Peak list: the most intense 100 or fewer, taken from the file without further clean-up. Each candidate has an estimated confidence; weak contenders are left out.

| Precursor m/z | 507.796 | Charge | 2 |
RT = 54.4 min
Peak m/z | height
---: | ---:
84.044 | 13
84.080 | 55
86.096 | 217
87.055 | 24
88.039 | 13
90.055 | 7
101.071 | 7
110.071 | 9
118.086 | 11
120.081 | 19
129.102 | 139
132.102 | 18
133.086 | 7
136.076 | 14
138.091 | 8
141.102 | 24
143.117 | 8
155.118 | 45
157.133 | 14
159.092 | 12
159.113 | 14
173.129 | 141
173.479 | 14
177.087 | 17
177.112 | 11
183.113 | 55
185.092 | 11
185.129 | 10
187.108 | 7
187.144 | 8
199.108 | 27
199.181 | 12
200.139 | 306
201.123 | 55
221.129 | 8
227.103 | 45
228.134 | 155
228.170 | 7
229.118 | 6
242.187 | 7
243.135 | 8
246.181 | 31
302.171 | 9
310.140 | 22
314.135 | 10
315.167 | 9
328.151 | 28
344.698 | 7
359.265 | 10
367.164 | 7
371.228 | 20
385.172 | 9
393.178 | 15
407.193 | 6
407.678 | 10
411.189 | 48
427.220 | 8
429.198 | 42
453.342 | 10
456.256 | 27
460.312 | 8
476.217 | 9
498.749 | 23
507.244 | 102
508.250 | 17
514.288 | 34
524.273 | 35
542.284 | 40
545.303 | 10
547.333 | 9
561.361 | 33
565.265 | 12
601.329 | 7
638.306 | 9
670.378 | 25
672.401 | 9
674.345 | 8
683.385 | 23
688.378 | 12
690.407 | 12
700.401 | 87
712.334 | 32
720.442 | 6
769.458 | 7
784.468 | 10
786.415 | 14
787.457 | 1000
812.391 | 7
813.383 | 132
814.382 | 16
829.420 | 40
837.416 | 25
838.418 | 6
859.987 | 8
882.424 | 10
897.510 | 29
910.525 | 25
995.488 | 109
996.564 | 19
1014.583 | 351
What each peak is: y1 118.086 | y2 246.181 | y3 359.265 | y4 460.312 | y5 561.361 | y6 690.407 | y7 787.457 | b2 228.134 | b8 897.510 | y2-H2O 228.170 | a1 87.055 | a2 200.139 | precursor 1014.583 | int. PE-CO 199.108 | int. PE 227.103 | int. IK 242.187 | int. PET-H2O 310.140 | int. PET 328.151 | int. PETT 429.198 | int. PETTI 542.284 | int. PETTIK 670.378 | immonium E-H2O 84.044 | immonium K-NH3 84.080 | immonium L/I 86.096
Rank 1: NLPETTIKV 98%
Modifications: none

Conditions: Taxonomy: Homo sapiens. Sample conditions: run type: fraction series; strain: SK-N-MC expressing HLA-A*02:01; material: cells; health: Ewing sarcoma; treatment: untreated; extract: HLA class I peptides (bb7.2 immunoprecipitation); fraction: 9. Protease digestion: not performed. MS/MS acquired on Orbitrap Fusion.